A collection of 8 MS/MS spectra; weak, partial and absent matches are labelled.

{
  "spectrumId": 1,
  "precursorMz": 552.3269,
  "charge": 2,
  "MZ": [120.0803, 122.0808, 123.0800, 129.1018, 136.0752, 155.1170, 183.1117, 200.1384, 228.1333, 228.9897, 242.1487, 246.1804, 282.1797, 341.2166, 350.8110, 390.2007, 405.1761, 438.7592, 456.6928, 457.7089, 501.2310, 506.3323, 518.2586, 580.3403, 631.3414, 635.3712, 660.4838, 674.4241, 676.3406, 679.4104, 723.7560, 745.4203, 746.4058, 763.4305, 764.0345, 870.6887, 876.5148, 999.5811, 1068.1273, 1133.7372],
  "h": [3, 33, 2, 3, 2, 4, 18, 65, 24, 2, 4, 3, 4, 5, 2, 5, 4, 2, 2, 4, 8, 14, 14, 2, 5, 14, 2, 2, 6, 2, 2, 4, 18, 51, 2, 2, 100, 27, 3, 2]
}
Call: NLLQEFLVK
Estimated confidence: very high, 99%
Modified residues: none | Formula: C52H86N12O14 | Bonds covered: 5 of 8 | Neutral mass: 1102.639 Da | Residues whose order the peaks leave open: N1-L2, F6-L7, V8-K9
Fragment assignments:
m/z 246.1804: y2
m/z 506.3323: y4
m/z 635.3712: y5
m/z 763.4305: y6
m/z 876.5148: y7
m/z 438.7592: y7^2
m/z 228.1333: b2
m/z 341.2166: b3
m/z 129.1018: y1-H2O
m/z 745.4203: y6-H2O
m/z 746.4058: y6-NH3
m/z 200.1384: a2
m/z 242.1487: internal LQ
m/z 390.2007: internal EFL
m/z 405.1761: internal QEF
m/z 518.2586: internal LQEF
m/z 120.0803: imm F

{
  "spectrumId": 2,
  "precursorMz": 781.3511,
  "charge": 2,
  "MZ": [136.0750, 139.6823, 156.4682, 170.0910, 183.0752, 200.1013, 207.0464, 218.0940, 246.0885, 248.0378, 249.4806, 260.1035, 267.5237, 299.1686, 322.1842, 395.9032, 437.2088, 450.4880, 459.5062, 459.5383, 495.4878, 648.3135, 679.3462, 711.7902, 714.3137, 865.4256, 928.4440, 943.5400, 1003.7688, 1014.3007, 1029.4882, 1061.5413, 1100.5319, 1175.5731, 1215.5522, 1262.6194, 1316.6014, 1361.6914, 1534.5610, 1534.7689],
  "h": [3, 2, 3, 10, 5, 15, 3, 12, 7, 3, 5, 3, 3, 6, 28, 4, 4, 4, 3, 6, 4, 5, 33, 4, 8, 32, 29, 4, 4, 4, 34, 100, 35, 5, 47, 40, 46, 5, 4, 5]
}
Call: NMTDATTLNYDFR
Estimated confidence: very high, 99%
Modified residues: none | Formula: C66H100N18O24S | Bonds covered: 8 of 12 | Neutral mass: 1560.688 Da | Residues whose order the peaks leave open: N1-M2, T7-L8, N9-Y10, F12-R13
Fragment assignments:
m/z 322.1842: y2
m/z 437.2088: y3
m/z 714.3137: y5
m/z 928.4440: y7
m/z 1029.4882: y8
m/z 1100.5319: y9
m/z 1215.5522: y10
m/z 1316.6014: y11
m/z 246.0885: b2
m/z 218.0940: a2
m/z 136.0750: imm Y

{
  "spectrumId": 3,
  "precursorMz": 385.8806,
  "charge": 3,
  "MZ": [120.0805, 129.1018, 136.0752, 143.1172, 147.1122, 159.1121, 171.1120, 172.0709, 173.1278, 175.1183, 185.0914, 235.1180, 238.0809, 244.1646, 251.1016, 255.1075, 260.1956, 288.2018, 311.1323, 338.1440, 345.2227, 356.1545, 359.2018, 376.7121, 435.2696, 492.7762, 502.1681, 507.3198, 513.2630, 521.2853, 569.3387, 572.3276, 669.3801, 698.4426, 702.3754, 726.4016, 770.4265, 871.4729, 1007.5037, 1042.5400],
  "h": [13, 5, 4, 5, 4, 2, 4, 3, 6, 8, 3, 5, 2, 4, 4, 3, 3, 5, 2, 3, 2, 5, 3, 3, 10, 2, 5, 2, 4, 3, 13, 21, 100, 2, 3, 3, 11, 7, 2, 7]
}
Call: LGNTTPHFIR
Estimated confidence: very high, 99%
Modified residues: none | Formula: C52H82N16O14 | Bonds covered: 9 of 9 | Neutral mass: 1154.620 Da | Residues whose order the peaks leave open: none
Fragment assignments:
m/z 175.1183: y1
m/z 288.2018: y2
m/z 435.2696: y3
m/z 572.3276: y4
m/z 669.3801: y5
m/z 770.4265: y6
m/z 871.4729: y7
m/z 1042.5400: y9
m/z 171.1120: b2
m/z 376.7121: y6-H2O^2
m/z 513.2630: y9-NH3^2
m/z 143.1172: a2
m/z 172.0709: internal GN
m/z 235.1180: internal PH
m/z 120.0805: imm F

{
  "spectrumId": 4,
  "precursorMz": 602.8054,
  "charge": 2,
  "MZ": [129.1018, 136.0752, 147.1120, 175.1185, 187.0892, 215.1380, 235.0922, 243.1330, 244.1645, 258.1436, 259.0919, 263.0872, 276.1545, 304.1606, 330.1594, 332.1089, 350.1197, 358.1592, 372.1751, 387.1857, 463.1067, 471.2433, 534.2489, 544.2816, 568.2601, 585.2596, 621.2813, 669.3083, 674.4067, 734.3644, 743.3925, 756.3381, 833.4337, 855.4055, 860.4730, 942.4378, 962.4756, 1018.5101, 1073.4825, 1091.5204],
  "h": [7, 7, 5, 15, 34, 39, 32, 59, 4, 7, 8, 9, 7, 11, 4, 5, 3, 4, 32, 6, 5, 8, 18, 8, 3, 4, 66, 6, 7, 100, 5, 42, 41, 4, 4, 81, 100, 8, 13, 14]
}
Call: LEEVLSTEER
Estimated confidence: very high, 99%
Modified residues: none | Formula: C50H85N13O21 | Bonds covered: 8 of 9 | Neutral mass: 1203.596 Da | Residues whose order the peaks leave open: T7-E8
Fragment assignments:
m/z 175.1185: y1
m/z 304.1606: y2
m/z 534.2489: y4
m/z 621.2813: y5
m/z 734.3644: y6
m/z 833.4337: y7
m/z 962.4756: y8
m/z 1091.5204: y9
m/z 243.1330: b2
m/z 372.1751: b3
m/z 471.2433: b4
m/z 215.1380: a2
m/z 259.0919: internal EE
m/z 358.1592: internal EEV

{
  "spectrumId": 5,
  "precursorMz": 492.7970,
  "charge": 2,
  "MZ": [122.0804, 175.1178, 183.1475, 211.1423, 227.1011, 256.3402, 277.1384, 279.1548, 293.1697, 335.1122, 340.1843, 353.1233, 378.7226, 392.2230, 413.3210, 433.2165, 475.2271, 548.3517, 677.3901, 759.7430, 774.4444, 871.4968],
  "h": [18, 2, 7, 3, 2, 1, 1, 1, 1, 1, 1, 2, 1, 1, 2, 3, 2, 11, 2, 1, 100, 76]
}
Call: IPPELFLR
Estimated confidence: very high, 99%
Modified residues: none | Formula: C48H77N11O11 | Bonds covered: 5 of 7 | Neutral mass: 983.579 Da | Residues whose order the peaks leave open: L5-L7
Fragment assignments:
m/z 175.1178: y1
m/z 548.3517: y4
m/z 677.3901: y5
m/z 774.4444: y6
m/z 871.4968: y7
m/z 211.1423: b2
m/z 378.7226: y6-H2O^2
m/z 183.1475: a2
m/z 227.1011: internal PE
m/z 340.1843: internal PEL

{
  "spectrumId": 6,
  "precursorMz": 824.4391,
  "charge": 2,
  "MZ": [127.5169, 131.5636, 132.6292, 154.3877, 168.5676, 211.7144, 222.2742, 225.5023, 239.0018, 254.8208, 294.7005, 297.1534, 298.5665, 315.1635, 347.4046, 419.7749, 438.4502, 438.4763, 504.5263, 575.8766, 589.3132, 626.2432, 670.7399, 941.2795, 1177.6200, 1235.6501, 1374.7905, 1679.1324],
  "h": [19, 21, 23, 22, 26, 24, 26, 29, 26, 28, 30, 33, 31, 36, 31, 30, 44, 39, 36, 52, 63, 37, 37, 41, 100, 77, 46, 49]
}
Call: VTNVGPPSSVYTATVR
Estimated confidence: low, 60%
Neutral mass: 1646.864 Da
Fragment assignments:
m/z 1177.6200: y11
m/z 589.3132: y11^2
m/z 315.1635: b3
m/z 297.1534: b3-H2O

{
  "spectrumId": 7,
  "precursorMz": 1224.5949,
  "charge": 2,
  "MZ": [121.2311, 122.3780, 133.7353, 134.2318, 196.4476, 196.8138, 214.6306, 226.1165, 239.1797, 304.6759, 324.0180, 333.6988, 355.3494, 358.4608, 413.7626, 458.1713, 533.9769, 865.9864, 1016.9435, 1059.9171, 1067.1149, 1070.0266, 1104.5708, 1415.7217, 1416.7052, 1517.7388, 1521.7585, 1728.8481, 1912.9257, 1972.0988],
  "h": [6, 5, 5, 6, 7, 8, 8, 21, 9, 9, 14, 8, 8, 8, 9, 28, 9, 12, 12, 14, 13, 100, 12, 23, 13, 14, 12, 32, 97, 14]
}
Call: FYPQPSPDTPDVSGVQSPFINR
Estimated confidence: low, 60%
Neutral mass: 2447.175 Da
Fragment assignments:
m/z 1104.5708: y10
m/z 1415.7217: y13
m/z 1728.8481: y16
m/z 1912.9257: y18

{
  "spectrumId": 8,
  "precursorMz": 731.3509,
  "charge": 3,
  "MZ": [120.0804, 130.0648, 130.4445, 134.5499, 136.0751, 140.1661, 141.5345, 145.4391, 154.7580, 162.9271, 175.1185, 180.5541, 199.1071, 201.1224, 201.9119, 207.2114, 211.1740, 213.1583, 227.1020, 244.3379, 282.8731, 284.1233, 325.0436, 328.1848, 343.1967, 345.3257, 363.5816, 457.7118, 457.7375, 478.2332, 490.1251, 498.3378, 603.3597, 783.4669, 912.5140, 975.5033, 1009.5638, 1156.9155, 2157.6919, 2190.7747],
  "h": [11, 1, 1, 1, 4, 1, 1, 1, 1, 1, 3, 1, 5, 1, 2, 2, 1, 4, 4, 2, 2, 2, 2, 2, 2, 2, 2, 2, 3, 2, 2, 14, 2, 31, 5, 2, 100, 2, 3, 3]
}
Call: VYDDEDDFALPEGVEPLLR
Estimated confidence: high, 90%
Modified residues: none | Formula: C98H146N22O35 | Bonds covered: 5 of 18 | Neutral mass: 2191.031 Da | Residues whose order the peaks leave open: V1-L10, G13-E15, P16-L18
Fragment assignments:
m/z 175.1185: y1
m/z 498.3378: y4
m/z 783.4669: y7
m/z 912.5140: y8
m/z 1009.5638: y9
m/z 199.1071: internal PE-CO
m/z 227.1020: internal PE
m/z 284.1233: internal PEG
m/z 120.0804: imm F
m/z 136.0751: imm Y

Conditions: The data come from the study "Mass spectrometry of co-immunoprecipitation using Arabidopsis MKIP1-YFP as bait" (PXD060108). Taxonomy: Arabidopsis thaliana. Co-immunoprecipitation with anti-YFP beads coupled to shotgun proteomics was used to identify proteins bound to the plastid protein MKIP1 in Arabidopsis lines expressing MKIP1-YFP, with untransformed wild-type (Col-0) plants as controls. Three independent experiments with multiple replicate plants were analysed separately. Proteins were cut into peptides with trypsin. The instrument used was Q Exactive. Charge deconvolution was applied to those fragments whose charge was readable.